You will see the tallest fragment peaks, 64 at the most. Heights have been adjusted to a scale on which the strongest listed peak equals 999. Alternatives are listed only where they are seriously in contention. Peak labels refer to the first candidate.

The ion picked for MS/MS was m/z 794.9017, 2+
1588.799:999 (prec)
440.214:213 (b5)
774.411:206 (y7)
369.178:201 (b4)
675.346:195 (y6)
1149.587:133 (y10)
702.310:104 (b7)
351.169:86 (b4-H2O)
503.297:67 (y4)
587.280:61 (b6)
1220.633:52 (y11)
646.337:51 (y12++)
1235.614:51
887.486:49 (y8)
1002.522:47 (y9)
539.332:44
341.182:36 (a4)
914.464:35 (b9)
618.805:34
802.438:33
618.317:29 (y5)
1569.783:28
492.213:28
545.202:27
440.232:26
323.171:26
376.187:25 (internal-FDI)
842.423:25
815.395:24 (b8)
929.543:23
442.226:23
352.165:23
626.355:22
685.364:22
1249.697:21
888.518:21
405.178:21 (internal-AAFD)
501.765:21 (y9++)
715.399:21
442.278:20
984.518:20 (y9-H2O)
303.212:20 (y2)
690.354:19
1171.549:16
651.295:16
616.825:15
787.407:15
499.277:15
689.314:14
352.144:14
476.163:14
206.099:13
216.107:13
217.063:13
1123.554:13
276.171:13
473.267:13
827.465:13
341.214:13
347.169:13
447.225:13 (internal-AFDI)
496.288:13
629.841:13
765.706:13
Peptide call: (-17.03)-QVSAAFDIVGDAEKR
Match confidence: near certain
Alternative assignments: none found
PTMs: cyclisation to pyroglutamate on the N-terminus
Calculated mass: 1587.7893 Da
Precursor error: -0.3 ppm
Explained intensity: 77%
Backbone bonds with an ion: 10 of 14
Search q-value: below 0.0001
Taxon: Caulobacter vibrioides
Precursor neutral mass: 1587.789 Da
Order not fixed by the main ion series: Q1-S3, A12-E13, K14-R15

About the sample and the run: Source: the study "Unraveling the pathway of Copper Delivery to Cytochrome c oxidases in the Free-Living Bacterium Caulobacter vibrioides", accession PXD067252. The biological source of the sample is Caulobacter vibrioides NA1000. Experimental condition: strain: NA1000; material: whole cells. Protein digestion was performed with trypsin. Instrument: timsTOF Pro.